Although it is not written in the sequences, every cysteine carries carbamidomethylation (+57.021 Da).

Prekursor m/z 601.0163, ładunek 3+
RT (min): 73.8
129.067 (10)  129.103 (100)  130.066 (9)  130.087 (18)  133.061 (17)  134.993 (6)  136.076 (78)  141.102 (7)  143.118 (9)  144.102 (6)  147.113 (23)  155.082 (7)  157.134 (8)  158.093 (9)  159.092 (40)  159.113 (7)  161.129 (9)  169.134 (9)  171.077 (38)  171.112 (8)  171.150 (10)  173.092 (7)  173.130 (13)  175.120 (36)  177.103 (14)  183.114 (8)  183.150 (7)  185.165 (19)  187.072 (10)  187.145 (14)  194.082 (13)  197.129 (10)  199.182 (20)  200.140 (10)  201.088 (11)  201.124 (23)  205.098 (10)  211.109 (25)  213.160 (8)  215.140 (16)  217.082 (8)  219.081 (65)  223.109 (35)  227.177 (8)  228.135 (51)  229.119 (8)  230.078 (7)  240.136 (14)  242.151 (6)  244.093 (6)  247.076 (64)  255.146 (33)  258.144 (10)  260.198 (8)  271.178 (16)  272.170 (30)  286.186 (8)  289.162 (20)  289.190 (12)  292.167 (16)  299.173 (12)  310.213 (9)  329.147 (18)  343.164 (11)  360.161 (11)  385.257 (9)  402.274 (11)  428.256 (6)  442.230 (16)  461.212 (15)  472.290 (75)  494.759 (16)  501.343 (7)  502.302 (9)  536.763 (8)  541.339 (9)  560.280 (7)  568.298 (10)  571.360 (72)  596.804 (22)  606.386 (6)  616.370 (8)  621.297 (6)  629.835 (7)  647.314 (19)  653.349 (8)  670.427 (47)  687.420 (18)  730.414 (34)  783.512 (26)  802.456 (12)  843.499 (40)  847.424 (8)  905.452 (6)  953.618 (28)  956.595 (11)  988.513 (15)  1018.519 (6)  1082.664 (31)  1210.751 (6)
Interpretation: VQAEYKEGLLVVSLPR 0.99
Mods: none
Chemical formula: C82H137N21O24
Mass error: +7.0 ppm
Intensity explained: 36%
Backbone bonds with an ion: 13 of 15
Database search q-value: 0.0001
Protein match: Putative small heat shock protein (hsp21, Q1Q6Q1)
Residues: 114-129
Protein's organism: Kuenenia stuttgartiensis
Precursor neutral mass: 1800.027 Da
Marked peaks: 175.12 (y1 +R), 272.17 (y2 +P), 385.26 (y3 +L), 472.29 (y4 +S), 571.36 (y5 +V), 286.19 (y5++), 670.43 (y6 +V), 783.51 (y7 +L), 953.62 (y9 +GL), 1082.66 (y10 +E), 1210.75 (y11 +K), 687.42 (y12++ +Y), 228.14 (b2 +VQ), 299.17 (b3 +A), 1018.52 (b9), 158.09 (y1-NH3), 255.15 (y2-NH3), 211.11 (b2-NH3), 200.14 (a2), 271.18 (a3), 329.15 (internal QAE), 428.26 (internal KEGL), 136.08 (Y immonium)

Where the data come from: The study's record names Candidatus Kuenenia stuttgartensis and Candidatus Brocadia sapporoensis. Sample details: material: enrichment culture biomass. Digestion was done with trypsin. Recorded with HCD fragmentation (instrument: Q Exactive).